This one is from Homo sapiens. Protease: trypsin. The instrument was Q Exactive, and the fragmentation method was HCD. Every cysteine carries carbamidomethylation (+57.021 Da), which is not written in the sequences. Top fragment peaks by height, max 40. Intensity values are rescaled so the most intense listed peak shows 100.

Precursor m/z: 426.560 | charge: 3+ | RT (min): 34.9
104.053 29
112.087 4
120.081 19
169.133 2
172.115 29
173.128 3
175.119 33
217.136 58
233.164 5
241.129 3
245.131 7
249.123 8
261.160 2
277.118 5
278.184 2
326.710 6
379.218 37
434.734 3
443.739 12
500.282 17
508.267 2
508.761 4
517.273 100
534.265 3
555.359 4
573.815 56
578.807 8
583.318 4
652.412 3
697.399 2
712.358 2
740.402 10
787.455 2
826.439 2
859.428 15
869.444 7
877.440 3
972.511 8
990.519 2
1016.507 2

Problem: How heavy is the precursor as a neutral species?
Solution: Evaluating 3 × (m/z − 1.00728) gives 1276.658 Da.

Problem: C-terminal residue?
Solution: R, arginine.

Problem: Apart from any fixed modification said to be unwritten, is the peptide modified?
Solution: The answer is no.

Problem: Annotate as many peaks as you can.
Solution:
- immonium M, 104.053
- immonium R-17, 112.087
- immonium F, 120.081
- y1, 175.119
- a2, 217.136
- internal LF-28, 233.164
- b2, 245.131
- internal FE-28, 249.123
- internal LF, 261.160
- internal FE, 277.118
- y6^2, 379.218
- y7-18^2, 434.734
- y7^2, 443.739
- y4, 500.282
- y8-18^2, 508.267
- y8-17^2, 508.761
- y8^2, 517.273
- internal FETR, 534.265
- y9^2, 573.815
- y6-17, 740.402
- y7-17, 869.444
- y8-17, 1016.507

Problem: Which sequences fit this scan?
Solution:
- MLFETRPLDR, probability 0.99

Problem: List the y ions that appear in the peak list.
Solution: y1, y4, y6, y7, y8 and y9.

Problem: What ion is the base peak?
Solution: m/z 517.273 is identified as y8^2, representing the last 8 residues (FETRPLDR), charge 2+.

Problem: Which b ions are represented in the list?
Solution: b2.

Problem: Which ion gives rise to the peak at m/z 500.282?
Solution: Peak at m/z 500.282, assigned y4: the last 4 residues (PLDR), charge 1+.